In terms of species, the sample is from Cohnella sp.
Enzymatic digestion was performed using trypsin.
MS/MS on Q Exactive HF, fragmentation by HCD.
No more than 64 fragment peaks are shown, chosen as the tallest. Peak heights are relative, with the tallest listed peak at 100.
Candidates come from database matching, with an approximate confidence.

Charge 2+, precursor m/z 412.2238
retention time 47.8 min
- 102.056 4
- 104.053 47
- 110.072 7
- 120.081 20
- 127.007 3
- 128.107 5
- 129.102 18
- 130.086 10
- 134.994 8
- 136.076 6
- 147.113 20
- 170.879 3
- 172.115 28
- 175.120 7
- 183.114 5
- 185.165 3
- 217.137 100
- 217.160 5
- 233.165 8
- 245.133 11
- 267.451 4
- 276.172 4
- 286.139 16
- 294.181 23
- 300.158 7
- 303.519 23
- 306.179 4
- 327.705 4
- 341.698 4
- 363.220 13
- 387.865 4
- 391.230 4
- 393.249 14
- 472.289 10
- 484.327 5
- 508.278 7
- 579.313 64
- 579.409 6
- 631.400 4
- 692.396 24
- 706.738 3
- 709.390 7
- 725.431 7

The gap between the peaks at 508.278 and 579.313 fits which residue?
Between the peaks lies a gap of 71.035, matching alanine (A), for which the residue mass is 71.037.

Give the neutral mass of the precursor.
The m/z less the proton mass (1.00728), all multiplied by 2, is 822.433 Da.

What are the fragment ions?
104.05 imm M; 120.08 imm F; 129.10 y1-H2O; 130.09 y1-NH3; 147.11 y1; 217.14 a2; 245.13 b2; 276.17 y2-H2O; 286.14 internal ADV; 294.18 y2; 300.16 internal IAD; 393.25 y3; 508.28 y4; 579.31 y5; 692.40 y6

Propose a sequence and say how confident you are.
MIADVFK (prob. 0.99)

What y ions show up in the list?
y1, y2, y3, y4, y5 and y6.

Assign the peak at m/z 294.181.
At m/z 294.181 the ion is y2, which denotes the last 2 residues (FK), charge 1+.